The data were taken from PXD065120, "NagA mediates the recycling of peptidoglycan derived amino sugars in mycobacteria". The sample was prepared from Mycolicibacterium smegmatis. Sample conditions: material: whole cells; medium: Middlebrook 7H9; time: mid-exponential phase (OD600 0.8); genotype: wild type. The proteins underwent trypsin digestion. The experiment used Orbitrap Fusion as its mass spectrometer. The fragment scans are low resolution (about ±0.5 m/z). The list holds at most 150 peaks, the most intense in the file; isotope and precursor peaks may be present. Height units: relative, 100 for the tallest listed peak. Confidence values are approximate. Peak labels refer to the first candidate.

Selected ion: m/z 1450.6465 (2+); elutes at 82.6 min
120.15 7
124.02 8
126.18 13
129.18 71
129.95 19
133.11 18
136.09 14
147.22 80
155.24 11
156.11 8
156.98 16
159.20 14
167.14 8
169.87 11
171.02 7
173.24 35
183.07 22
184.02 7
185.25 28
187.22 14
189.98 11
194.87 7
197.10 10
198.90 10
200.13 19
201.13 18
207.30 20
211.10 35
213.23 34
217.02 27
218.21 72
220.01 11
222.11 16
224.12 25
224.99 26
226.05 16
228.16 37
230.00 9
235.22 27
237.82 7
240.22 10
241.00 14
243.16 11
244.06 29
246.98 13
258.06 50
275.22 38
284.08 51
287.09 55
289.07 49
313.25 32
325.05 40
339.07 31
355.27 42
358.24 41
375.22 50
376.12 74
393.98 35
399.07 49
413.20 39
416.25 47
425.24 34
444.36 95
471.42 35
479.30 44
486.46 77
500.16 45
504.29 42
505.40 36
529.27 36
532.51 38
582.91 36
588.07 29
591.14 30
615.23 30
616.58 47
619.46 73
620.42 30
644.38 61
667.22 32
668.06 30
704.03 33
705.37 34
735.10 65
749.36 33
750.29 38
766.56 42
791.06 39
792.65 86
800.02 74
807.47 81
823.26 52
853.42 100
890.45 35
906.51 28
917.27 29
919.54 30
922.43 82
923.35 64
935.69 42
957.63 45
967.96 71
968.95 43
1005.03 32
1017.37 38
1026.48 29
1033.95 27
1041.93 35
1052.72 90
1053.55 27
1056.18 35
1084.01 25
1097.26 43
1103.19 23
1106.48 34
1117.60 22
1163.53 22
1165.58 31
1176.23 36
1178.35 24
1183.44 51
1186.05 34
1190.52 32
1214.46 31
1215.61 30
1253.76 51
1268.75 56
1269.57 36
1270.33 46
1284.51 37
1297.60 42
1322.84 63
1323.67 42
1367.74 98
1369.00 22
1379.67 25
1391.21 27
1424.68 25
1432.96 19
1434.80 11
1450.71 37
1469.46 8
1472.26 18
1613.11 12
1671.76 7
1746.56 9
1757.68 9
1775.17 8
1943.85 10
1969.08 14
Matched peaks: 853.42 = y8, 1367.74 = b12, 444.36 = b4, 922.43 = b8, 807.47 = b7, 147.22 = y1, 376.12 = y4, 619.46 = y6, 218.21 = y2, 129.18 = a1 or y1-H2O, 644.38 = b6, 287.09 = a3, 1183.44 = b10, 289.07 = y3, 504.29 = y5, 766.56 = y7, 1165.58 = b10-H2O, 620.42 = y6+i, 244.06 = b2, 200.13 = y2-H2O, 136.09 = imm. Y, 120.15 = imm. F
Best candidate: RSAESLYDFNLATYDEGDSFDQSAAK (confident, 99%)
PTMs: none | Chemical formula: C125H182N32O48 | Monoisotopic mass: 2899.2784 Da | Cleavages seen: 15 of 25 | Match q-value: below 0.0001 | Protein match: Argininosuccinate synthase (argG, A0QYS6) | Measured neutral mass: 2899.278 Da